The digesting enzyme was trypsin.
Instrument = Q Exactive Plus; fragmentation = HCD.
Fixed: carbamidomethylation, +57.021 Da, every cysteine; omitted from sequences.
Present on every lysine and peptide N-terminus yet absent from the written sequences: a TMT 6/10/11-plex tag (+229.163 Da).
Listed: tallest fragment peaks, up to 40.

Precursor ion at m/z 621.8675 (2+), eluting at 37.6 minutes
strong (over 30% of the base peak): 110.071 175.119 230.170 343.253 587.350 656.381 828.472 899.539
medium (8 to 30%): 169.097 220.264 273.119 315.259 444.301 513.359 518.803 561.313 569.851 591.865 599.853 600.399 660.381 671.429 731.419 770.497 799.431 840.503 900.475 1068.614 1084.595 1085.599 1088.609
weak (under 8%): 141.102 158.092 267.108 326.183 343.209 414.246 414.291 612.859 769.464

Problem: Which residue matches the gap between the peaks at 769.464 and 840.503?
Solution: The interval measures 71.039 and matches alanine (A), residue mass 71.037.

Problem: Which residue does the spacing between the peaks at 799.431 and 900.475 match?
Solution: The two peaks differ by 101.044; this matches threonine (T), residue mass 101.048.

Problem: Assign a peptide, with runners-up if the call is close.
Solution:
#1 LTPDLALDR (prob. 99%)

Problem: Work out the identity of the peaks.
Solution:
158.092 → y1-NH3
175.119 → y1
230.170 → whole tag
273.119 → y2-NH3
315.259 → a1
343.253 → b1
444.301 → b2
513.359 → a3
587.350 → y5
612.859 → precursor-H2O^2
656.381 → b4
769.464 → b5
799.431 → y7
840.503 → b6
900.475 → y8
1068.614 → b8

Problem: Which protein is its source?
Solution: Amino acid dehydrogenase (E8L03_17190, A0ABX6NIS7), residues 61 to 69 (shared; other genes: 1).

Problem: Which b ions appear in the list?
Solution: b1, b2, b4, b5, b6 and b8.

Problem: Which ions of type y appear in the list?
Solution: y1, y5, y7 and y8.

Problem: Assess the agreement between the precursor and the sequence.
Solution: Error in ppm: +1.8 (calculated m/z 621.8664).